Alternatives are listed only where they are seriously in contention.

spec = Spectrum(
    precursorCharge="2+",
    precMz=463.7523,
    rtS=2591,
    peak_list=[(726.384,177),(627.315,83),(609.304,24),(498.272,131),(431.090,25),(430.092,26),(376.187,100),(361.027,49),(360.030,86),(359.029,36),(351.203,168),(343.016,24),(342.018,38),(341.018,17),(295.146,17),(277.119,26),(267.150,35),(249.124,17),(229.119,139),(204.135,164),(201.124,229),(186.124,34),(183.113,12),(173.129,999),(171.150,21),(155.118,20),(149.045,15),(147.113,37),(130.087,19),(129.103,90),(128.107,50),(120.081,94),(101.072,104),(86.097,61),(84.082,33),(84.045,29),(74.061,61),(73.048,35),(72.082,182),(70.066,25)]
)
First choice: TVVEFFGK (near certain)
Chemical formula: C45H67N9O12 | Error: -0.9 ppm | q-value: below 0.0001 | Neutral mass: 925.490 Da | Residues the ladder does not order: T1-V2
Fragment ions: y1+ = 147.113, y2+ = 204.135, y3+ = 351.203, y4+ = 498.272, y5+ = 627.315, y6+ = 726.384, b2+ = 201.124, y1-H2O+ = 129.103, y1-NH3+ = 130.087, y2-H2O+ = 186.124, y5-H2O+ = 609.304, b2-H2O+ = 183.113, a1+ = 74.061, a2+ = 173.129, internal-VE = 229.119, internal-EF-CO = 249.124, internal-FF-CO = 267.150, internal-EF = 277.119, internal-FF = 295.146, internal-VEF = 376.187, immonium V = 72.082, immonium E-H2O = 84.045, immonium K-NH3 = 84.082, immonium F = 120.081

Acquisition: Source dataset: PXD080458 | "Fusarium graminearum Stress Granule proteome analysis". The sample comes from Fusarium graminearum. Recorded for this sample: extract: stress granule-enriched fraction. The digestion used trypsin. Spectra from Q Exactive.